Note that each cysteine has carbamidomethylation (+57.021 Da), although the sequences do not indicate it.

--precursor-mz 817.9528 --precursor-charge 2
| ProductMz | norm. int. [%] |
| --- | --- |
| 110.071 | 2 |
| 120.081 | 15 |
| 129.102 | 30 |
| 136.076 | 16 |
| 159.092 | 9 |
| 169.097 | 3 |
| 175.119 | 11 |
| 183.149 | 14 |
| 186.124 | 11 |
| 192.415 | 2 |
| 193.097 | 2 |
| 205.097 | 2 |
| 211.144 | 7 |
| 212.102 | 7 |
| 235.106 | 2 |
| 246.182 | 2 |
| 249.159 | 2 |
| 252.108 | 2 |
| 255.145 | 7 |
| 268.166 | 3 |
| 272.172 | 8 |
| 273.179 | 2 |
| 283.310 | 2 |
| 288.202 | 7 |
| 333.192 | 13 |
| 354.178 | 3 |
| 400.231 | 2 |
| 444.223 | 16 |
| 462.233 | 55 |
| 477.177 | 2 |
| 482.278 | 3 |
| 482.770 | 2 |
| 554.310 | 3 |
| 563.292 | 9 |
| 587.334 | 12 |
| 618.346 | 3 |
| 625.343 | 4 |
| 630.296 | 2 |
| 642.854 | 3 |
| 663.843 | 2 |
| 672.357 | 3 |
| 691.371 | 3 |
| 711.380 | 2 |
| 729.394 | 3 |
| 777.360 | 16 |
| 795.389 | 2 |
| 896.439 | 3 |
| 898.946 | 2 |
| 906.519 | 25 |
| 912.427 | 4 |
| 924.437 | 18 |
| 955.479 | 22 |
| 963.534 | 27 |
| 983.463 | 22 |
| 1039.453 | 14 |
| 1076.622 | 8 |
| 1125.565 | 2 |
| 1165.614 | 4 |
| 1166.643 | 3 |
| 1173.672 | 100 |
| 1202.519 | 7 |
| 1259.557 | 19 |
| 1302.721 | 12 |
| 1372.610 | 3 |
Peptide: FGKEPLGPALAHELR (99%)
PTMs: none; Molecular formula: C75H119N21O20; Calculated monoisotopic mass: 1633.8940 Da; Precursor error: -1.8 ppm; Bonds covered: 10 of 14; Neutral mass: 1633.891 Da
Assigned peaks: 175.119: y1 | 288.202: y2 | 554.310: y4 | 625.343: y5 | 906.519: y8 | 963.534: y9 | 482.278: y9²⁺ | 1076.622: y10 | 1173.672: y11 | 587.334: y11²⁺ | 1302.721: y12 | 205.097: b2 | 333.192: b3 | 462.233: b4 | 729.394: b7 | 642.854: y12-H2O²⁺ | 444.223: b4-H2O | 711.380: b7-H2O | 169.097: PA internal | 183.149: PL-CO internal | 186.124: GK internal | 211.144: PL internal | 268.166: PLG internal | 110.071: imm. H | 120.081: imm. F

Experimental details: The sample was obtained from Homo sapiens. The peptide ions were fragmented by HCD.